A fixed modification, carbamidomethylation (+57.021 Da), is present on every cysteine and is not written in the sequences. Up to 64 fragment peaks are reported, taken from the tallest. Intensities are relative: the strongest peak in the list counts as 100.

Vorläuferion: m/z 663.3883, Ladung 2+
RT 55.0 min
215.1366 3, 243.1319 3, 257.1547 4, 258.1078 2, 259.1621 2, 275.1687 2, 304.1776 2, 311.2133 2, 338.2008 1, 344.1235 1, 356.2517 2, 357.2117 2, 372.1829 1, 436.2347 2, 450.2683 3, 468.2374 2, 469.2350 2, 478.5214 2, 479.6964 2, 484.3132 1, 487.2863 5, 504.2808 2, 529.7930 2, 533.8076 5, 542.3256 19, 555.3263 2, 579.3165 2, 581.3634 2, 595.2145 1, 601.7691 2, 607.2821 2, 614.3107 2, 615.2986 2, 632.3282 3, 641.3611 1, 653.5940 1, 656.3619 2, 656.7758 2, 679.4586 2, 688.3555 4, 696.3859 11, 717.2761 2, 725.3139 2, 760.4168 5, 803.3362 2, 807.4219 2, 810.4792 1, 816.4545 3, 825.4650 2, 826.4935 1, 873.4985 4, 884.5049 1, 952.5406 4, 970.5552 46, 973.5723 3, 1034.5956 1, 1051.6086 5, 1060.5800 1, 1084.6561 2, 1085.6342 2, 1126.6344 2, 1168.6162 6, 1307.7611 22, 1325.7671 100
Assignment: EILPIKELDQK
Conf.: very strong, 99%
Mods: none | Intensity explained: 66% | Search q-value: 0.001
Fragment ions:
m/z 275.1687: y2 +QK
m/z 632.3282: y5 +ELD
m/z 760.4168: y6 +K
m/z 873.4985: y7 +I
m/z 970.5552: y8 +P
m/z 542.3256: y9²⁺ +L
m/z 243.1319: b2 +EI
m/z 1051.6086: b9
m/z 372.1829: y3-H2O
m/z 614.3107: y5-H2O
m/z 615.2986: y5-NH3
m/z 952.5406: y8-H2O
m/z 533.8076: y9-NH3²⁺
m/z 338.2008: b3-H2O
m/z 1034.5956: b9-NH3
m/z 215.1366: a2
m/z 1325.7671: precursor
m/z 484.3132: internal-IKEL
m/z 581.3634: internal-PIKEL
m/z 696.3859: internal-PIKELD

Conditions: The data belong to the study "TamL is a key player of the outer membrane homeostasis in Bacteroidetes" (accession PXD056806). The material is from Flavobacterium johnsoniae. Conditions of this sample: medium: CYE medium. The enzyme used for digestion was trypsin. The mass spectrometer used for acquisition was timsTOF Pro.